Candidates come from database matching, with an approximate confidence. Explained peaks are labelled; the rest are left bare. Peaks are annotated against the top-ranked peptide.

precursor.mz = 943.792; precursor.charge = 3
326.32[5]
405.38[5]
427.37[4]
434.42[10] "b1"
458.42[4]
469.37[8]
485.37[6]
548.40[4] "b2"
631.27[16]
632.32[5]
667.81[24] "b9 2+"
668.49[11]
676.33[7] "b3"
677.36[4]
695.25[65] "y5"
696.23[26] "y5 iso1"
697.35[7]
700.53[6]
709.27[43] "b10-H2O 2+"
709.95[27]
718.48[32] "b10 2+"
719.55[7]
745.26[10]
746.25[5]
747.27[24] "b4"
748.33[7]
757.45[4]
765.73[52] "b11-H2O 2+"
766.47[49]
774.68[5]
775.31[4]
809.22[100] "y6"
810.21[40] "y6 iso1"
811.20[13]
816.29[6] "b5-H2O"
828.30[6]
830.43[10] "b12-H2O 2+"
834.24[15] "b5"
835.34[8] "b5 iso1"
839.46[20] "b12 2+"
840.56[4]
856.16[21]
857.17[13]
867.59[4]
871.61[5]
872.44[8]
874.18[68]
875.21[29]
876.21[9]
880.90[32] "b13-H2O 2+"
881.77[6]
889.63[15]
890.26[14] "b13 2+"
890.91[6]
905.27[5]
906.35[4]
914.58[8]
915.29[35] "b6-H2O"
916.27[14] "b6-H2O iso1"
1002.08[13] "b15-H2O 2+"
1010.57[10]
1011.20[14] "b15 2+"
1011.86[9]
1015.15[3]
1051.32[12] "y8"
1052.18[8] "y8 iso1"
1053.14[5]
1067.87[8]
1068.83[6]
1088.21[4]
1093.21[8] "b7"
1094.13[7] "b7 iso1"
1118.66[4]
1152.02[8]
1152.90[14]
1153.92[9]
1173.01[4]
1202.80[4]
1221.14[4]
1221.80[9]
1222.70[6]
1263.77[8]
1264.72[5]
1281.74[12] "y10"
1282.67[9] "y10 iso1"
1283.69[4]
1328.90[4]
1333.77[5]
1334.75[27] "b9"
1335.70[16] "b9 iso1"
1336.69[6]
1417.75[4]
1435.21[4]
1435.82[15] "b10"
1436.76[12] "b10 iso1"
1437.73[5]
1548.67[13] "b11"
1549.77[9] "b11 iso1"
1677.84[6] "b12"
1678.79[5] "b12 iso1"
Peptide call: [iTRAQ8plex]-ENQASVC[Carbamidomethyl]QLTLETLENPEFM[Oxidation]R
Reliability: 99%
Monoisotopic mass: 2828.3627 Da | Share of listed intensity explained: 57% | Cleavages seen: 13 of 20

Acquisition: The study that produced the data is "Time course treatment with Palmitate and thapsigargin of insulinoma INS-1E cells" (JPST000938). Sample: Rattus rattus. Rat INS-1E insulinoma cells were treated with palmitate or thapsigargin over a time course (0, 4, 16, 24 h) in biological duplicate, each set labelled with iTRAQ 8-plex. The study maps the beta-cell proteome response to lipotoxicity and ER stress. Conditions of this sample: material: INS-1E insulinoma cells; strain: INS-1E. Enzyme: trypsin. Measured on LTQ Orbitrap Velos (CID). Fragments were measured at unit resolution, so match them within 0.5 m/z.